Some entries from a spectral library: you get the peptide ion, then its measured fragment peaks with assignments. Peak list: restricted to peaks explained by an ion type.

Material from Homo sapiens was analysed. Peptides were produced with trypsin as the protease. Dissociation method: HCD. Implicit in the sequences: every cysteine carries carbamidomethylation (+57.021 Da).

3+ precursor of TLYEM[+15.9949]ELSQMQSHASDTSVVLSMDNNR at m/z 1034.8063
136.076 51 imm(Y)
187.145 100 a2
215.140 58 b2
265.119 9 internal-YE-CO
277.087 14 internal-EM[+15.9949]
293.115 18 internal-YE
378.204 15 b3
403.207 25 y3
440.151 11 internal-YEM[+15.9949]
507.248 11 b4
518.234 12 y4
569.194 9 internal-YEM[+15.9949]E
649.276 18 y5
654.285 8 b5
736.308 63 y6
783.328 9 b6
849.393 58 y7
866.904 8 y16++
948.463 52 y8
996.454 12 y18++
1047.531 13 y9
1051.972 8 y19-NH3++
1060.483 8 y19++
1104.000 35 y20++
1134.564 15 y10
1160.545 15 y21++
1161.044 24 y21++ isotope
1225.064 16 y22++
1235.611 15 y11
1266.584 8 y23-CH4SO++
1298.582 15 y23++
1350.643 9 y12
1363.104 10 y24++
1437.672 21 y13
1444.639 11 y25++
1445.138 23 y25++ isotope
1508.709 16 y14
Confidence: 0.99